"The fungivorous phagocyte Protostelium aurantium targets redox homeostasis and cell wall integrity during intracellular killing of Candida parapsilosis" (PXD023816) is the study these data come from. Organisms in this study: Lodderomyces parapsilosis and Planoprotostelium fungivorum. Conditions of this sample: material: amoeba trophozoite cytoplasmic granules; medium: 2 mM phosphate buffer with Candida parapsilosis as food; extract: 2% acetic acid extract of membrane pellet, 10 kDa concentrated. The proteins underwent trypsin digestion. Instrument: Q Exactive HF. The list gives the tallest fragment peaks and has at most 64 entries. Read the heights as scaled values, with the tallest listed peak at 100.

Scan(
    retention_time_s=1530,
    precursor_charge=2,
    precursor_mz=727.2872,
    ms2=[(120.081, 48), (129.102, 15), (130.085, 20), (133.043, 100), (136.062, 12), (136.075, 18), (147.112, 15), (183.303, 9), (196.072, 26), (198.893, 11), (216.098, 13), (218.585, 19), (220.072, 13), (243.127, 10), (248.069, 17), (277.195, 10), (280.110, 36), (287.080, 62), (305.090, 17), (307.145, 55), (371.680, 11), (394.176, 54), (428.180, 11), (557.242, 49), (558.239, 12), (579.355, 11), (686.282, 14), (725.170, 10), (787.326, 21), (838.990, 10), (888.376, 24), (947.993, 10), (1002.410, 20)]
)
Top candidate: GSC[Carbamidomethyl]FNTTEYSC[Carbamidomethyl]K
Probability correct: 99%
Formula: C59H88N16O23S2
Monoisotopic mass: 1452.5650 Da
Precursor error: -3.5 ppm
Explained intensity: 72%
Bond coverage: 9 of 11
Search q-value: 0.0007
Order not fixed by the main ion series: G1-C3
Fragment ions: y_1 (147.112); y_2 (307.145); y_3 (394.176); y_4 (557.242); y_5 (686.282); y_6 (787.326); y_7 (888.376); y_8 (1002.410); b_3 (305.090); y_1-H2O (129.102); y_1-NH3 (130.085); b_3-H2O (287.080); internal NT (216.098); internal SC[Carbamidomethyl] (248.069); immonium F (120.081); immonium C(cam) (133.043); immonium Y (136.075)